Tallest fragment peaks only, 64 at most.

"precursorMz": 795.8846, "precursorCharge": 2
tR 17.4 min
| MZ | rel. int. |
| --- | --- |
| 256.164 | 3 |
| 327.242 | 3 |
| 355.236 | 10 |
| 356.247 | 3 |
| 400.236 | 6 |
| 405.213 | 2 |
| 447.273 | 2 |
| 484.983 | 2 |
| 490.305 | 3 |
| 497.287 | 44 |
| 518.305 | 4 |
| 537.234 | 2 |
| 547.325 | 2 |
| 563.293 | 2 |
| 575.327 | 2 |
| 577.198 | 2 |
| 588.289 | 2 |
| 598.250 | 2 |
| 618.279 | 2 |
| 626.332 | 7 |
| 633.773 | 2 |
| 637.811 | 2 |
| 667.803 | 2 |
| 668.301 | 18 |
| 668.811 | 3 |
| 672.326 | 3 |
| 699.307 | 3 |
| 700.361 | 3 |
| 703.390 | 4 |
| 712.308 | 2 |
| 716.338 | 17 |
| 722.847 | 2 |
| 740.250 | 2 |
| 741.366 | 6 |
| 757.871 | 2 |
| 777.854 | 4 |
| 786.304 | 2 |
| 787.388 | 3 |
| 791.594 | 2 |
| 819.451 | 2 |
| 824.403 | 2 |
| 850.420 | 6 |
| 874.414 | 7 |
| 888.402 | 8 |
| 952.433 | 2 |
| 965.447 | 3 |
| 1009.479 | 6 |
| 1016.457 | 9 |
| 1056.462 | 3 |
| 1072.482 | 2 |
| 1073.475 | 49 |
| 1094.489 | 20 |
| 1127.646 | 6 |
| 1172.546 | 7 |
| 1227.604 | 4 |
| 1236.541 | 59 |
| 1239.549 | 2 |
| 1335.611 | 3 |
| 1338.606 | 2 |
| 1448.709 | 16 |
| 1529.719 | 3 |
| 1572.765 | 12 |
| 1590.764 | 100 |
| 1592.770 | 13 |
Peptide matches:
1. AALVYGQM[Oxidation]N[Deamidated]EPPGAR - confident
Chemical formula: C68H107N19O23S
Calculated mass: 1589.7508 Da
Precursor mass error: +2.4 ppm
Explained intensity: 80%
Backbone bonds with an ion: 10 of 14
Protein's organism: Phytophthora nicotianae
Peak labels: 1590.764 -> precursor, 1236.541 -> y11, 1073.475 -> y10, 497.287 -> y5, 1094.489 -> b10, 668.301 -> y12²⁺, 716.338 -> y13-NH3²⁺, 1448.709 -> y13, 355.236 -> b4, 1016.457 -> y9, 888.402 -> y8, 626.332 -> y6, 1172.546 -> y11-CH4SO, 1009.479 -> y10-CH4SO, 400.236 -> y4, 850.420 -> b8, 741.366 -> y7, 703.390 -> b7, 518.305 -> b5, 1335.611 -> y12, 965.447 -> b9, 1056.462 -> y10-NH3, 327.242 -> a4, 256.164 -> b3, 490.305 -> a5, 787.388 -> precursor-NH3²⁺, 575.327 -> b6, 537.234 -> y10²⁺, 547.325 -> a6

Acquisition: The sample comes from Phytophthora nicotianae. Sample details: material: zoospore flagella membrane fraction; time: zoospore stage; medium: V8 liquid medium, then 2% water agar for 7 days, zoospores released in water; extract: membrane-enriched (Mem-PER), SDS-PAGE gel band in-gel tryptic digest. Proteins were proteolysed with trypsin. Spectra were acquired on timsTOF Pro.